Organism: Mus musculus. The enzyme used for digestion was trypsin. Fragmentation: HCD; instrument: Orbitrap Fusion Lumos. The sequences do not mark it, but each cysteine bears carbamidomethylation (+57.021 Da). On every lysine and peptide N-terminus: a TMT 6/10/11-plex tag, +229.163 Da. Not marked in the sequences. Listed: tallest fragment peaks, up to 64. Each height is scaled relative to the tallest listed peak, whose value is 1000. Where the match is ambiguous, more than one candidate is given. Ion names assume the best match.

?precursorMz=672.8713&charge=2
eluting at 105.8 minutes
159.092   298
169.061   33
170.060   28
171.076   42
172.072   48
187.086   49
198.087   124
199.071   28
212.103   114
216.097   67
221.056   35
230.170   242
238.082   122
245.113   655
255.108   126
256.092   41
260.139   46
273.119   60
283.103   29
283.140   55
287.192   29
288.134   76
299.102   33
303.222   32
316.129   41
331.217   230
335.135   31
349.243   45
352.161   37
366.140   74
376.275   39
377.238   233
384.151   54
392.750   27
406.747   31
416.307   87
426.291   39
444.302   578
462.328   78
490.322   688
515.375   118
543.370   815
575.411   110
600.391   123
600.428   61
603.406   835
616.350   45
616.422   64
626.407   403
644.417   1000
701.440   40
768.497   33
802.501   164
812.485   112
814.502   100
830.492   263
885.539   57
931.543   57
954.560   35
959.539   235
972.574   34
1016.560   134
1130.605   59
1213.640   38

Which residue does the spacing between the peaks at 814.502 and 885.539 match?
The interval measures 71.037 and matches alanine (A), residue mass 71.037.

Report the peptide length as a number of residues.
It contains 10 residues.

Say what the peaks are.
* 245.113 = y2 +PE
* 377.238 = b1 +F
* 490.322 = b2 +L
* 603.406 = b3 +I
* 814.502 = b5 +PN
* 885.539 = b6 +A
* 972.574 = b7 +S
* 954.560 = b7-H2O
* 349.243 = a1
* 462.328 = a2
* 575.411 = a3
* 255.108 = NAS-H2O internal
* 273.119 = NAS internal
* 283.140 = PNA internal
* 230.170 = intact tag

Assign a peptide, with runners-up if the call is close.
FLIPNASQPE
Reliability: 99%
Could also be: none in contention

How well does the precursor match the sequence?
A theoretical m/z of 672.8717 puts the error at -0.6 ppm.

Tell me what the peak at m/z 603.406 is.
The m/z 603.406 peak is b3, meaning the first 3 residues (FLI), charge 1+.

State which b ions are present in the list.
b1, b2, b3, b5, b6 and b7.